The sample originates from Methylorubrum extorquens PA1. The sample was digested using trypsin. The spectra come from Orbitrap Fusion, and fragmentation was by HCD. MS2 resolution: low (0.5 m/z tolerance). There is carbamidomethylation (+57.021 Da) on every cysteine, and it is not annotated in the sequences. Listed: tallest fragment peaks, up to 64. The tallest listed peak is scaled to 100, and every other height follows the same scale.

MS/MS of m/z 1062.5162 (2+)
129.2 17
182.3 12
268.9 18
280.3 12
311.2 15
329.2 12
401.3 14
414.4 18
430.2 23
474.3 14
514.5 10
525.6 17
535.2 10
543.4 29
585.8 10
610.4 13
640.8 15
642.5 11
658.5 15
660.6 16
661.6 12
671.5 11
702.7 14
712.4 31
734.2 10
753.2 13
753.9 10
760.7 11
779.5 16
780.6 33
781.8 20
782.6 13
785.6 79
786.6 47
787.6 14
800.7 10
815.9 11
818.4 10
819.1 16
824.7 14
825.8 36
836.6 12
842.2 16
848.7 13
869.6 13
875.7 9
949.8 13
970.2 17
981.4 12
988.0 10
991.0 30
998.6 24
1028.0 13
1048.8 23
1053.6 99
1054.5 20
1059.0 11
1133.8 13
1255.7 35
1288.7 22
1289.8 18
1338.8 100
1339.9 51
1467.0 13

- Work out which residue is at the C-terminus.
  R (arginine).

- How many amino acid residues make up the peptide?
  Its length is 21 residues.

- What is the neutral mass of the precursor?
  Evaluating 2 × (m/z − 1.00728) gives 2123.018 Da.

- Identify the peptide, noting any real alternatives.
  * GSPSITDKPAGEDTPQAAPER (99%)

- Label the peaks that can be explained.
  311.2 b4-18; 329.2 b4; 401.3 y3; 414.4 a5; 543.4 y5 or b6; 585.8 y11(2+); 658.5 b7; 671.5 y6; 734.2 y14(2+); 842.2 y16(2+); 869.6 y8; 1053.6 prec-18(2+); 1255.7 b13; 1338.8 y13; 1339.9 y13 iso1; 1467.0 y14

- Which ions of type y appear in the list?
  y3, y6, y8, y11, y13, y14 and y16.

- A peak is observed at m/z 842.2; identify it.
  m/z: 842.2 | Ion: y16(2+) | Description: the last 16 residues (TDKPAGEDTPQAAPER), charge 2+

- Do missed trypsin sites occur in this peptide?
  Count: 0.

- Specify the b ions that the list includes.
  b4, b7 and b13.